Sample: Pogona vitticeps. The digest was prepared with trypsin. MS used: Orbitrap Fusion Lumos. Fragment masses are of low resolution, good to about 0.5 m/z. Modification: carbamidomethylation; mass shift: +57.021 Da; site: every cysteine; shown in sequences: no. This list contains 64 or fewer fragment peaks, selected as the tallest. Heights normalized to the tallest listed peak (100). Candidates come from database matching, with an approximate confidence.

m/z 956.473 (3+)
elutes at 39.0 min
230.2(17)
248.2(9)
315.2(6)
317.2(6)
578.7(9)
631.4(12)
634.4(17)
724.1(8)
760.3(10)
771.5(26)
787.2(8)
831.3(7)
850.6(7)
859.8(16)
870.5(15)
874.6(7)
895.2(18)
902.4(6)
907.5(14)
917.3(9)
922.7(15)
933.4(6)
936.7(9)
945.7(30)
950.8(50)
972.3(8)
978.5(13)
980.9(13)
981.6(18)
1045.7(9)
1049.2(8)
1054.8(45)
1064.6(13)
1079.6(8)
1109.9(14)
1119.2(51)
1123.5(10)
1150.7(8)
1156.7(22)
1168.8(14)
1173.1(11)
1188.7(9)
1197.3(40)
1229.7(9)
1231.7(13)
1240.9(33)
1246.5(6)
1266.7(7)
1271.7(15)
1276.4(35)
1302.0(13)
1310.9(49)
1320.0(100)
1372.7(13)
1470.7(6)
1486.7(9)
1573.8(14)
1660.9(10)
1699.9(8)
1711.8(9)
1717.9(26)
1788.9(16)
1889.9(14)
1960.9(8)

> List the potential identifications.
TKSASGVEFATAGSSNTDTGKVHGSLETK
Assignment confidence: 0.99
Other possibilities: n/a

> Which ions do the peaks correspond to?
248.2 [y2], 634.4 [y6], 771.5 [y7], 870.5 [y8], 1156.7 [y11], 1271.7 [y12], 1372.7 [y13], 1486.7 [y14], 1573.8 [y15], 1660.9 [y16], 1717.9 [y17], 859.8 [y17(2+)], 1788.9 [y18], 895.2 [y18(2+)], 1889.9 [y19], 945.7 [y19(2+)], 1960.9 [y20], 980.9 [y20(2+)], 1054.8 [y21(2+)], 1119.2 [y22(2+)], 1168.8 [y23(2+)], 1197.3 [y24(2+)], 1240.9 [y25(2+)], 1276.4 [y26(2+)], 1320.0 [y27(2+)], 230.2 [b2], 317.2 [b3], 631.4 [b7], 760.3 [b8], 907.5 [b9], 978.5 [b10], 1079.6 [b11], 1150.7 [b12], 1711.8 [b18], 1049.2 [b22(2+)], 1246.5 [b26(2+)], 1310.9 [b27(2+)], 1699.9 [y17-H2O], 850.6 [y17-H2O(2+)], 1045.7 [y21-H2O(2+)], 1231.7 [y25-H2O(2+)], 1302.0 [b27-H2O(2+)], 950.8 [precursor-H2O(3+)]

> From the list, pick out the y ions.
y2, y6, y7, y8, y11, y12, y13, y14, y15, y16, y17, y18, y19, y20, y21, y22, y23, y24, y25, y26 and y27.

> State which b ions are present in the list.
b2, b3, b7, b8, b9, b10, b11, b12, b18, b22, b26 and b27.

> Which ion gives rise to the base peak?
The peak at m/z 1320.0 comes from y27(2+), that is, the last 27 residues (SASGVEFATAGSSNTDTGKVHGSLETK), charge 2+.

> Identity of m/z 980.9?
m/z 980.9 represents y20(2+), namely the last 20 residues (ATAGSSNTDTGKVHGSLETK), charge 2+.